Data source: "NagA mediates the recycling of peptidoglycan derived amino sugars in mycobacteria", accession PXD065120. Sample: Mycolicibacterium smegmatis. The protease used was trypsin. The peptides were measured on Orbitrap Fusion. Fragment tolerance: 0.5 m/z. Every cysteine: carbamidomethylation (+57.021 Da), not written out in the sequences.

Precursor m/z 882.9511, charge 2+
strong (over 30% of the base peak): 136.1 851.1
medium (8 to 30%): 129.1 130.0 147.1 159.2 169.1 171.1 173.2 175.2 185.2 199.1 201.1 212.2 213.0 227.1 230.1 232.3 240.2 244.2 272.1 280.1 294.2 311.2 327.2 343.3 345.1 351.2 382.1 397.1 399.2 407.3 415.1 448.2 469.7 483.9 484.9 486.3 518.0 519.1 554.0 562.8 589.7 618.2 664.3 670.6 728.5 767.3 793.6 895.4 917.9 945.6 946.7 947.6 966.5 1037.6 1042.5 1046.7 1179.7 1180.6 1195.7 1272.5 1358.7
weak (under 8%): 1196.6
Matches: {"DRGIGGPIEAASAYLM[+15.9949]K": 0.99}
PTMs: oxidation on M16 | Formula: C76H125N21O25S | Explained intensity: 27% | Bonds covered: 8 of 16 | Protein match: Inositol-3-phosphate synthase (ino1, A0R7G6) | Protein positions: 326-342 | Organism: Mycolicibacterium smegmatis | Neutral mass: 1763.888 Da
Fragment assignments:
y1 +K: 147.1
y2 +M[+15.9949]: 294.2
y3 +L: 407.3
b2 +DR: 272.1
b9: 895.4
b10 +A: 966.5
b10(2+): 483.9
b11 +A: 1037.6
b13 +SA: 1195.7
b14 +Y: 1358.7
y1-H2O: 129.1
b3-H2O: 311.2
a2: 244.2
immonium Y: 136.1
b13 M+1: 1196.6